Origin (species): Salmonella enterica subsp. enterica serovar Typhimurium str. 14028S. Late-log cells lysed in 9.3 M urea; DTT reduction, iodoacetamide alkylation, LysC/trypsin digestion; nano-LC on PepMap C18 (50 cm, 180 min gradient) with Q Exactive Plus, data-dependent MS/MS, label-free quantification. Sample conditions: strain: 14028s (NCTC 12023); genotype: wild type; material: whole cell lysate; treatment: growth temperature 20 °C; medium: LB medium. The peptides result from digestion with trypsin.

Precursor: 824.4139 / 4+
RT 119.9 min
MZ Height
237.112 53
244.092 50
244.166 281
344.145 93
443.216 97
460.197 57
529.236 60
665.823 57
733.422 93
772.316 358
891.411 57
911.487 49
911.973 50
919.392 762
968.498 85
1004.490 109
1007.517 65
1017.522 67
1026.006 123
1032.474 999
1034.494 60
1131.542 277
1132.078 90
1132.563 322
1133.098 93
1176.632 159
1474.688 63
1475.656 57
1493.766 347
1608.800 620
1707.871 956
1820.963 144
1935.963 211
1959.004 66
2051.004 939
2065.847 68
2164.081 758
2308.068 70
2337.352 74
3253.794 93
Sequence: RAEGDGEGFIVIDDLVDTGGTAVAIREMYPK [high]
Monoisotopic mass: 3293.6238 Da
Precursor mass error: +0.8 ppm
Intensity explained: 82%
Bond coverage: 13 of 30
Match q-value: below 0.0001
Precursor neutral mass: 3293.626 Da
Peak assignments: b10 = 1032.474, y16 = 1707.871, y19 = 2051.004, b9 = 919.392, y20 = 2164.081, y15 = 1608.800, b8 = 772.316, y14 = 1493.766, y2 = 244.166, b11 = 1131.542, y18 = 1935.963, y17 = 1820.963, y19++ = 1026.006, int(VIDD) = 443.216, int(IDD) = 344.145, y21++ = 1132.078, y18++ = 968.498, y8 = 1007.517, b14 = 1474.688, b5 = 529.236, b9++ = 460.197, int(GEG) = 244.092